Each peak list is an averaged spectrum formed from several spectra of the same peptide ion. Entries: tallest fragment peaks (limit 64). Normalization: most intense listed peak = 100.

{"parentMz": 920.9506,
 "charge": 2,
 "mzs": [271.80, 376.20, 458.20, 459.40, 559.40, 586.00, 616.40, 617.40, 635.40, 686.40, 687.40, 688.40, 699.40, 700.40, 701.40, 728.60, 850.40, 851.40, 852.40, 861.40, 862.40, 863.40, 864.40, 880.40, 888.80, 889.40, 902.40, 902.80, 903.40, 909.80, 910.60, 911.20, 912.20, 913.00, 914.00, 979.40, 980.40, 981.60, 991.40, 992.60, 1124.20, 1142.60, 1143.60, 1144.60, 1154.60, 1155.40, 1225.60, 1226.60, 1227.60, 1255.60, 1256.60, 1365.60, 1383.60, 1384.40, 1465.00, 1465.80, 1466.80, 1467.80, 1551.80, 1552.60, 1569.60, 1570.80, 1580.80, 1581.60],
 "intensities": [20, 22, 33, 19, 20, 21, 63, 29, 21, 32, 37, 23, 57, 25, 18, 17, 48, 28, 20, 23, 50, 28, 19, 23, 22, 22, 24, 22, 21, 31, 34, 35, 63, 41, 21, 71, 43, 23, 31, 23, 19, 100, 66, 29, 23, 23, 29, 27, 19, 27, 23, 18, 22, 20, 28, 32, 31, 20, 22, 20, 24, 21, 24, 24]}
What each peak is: y3 = 458.20, y4 = 559.40, y5 = 616.40, y6 = 687.40, y7 = 850.40, y8 = 979.40, y9 = 1142.60, y10 = 1255.60, y12 = 1465.80, y13 = 1580.80, b3 = 376.20, b6 = 699.40, b7 = 862.40, b8 = 991.40, b9 = 1154.60, b10 = 1225.60, b12 = 1383.60, b13 = 1569.60, b12-H2O = 1365.60, b13-H2O = 1551.80, precursor-H2O++ = 912.20, y5 iso1 = 617.40, b6 iso1 = 700.40, y7 iso1 = 851.40, b7 iso1 = 863.40, y8 iso1 = 980.40, b8 iso1 = 992.60, y9 iso1 = 1143.60, b10 iso1 = 1226.60, y10 iso1 = 1256.60, b12 iso1 = 1384.40, y12 iso1 = 1466.80
Candidate sequences:
1. LM(+15.99)DPLLYEYAGTWPR (confidence 0.99)
Modifications: oxidation on M2
Molecular formula: C86H125N19O24S
Calculated monoisotopic mass: 1839.8866 Da
Explained intensity: 61%

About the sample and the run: organism=Danio rerio. Precursors were fragmented using CID. The fragment scans are low resolution (about ±0.5 m/z).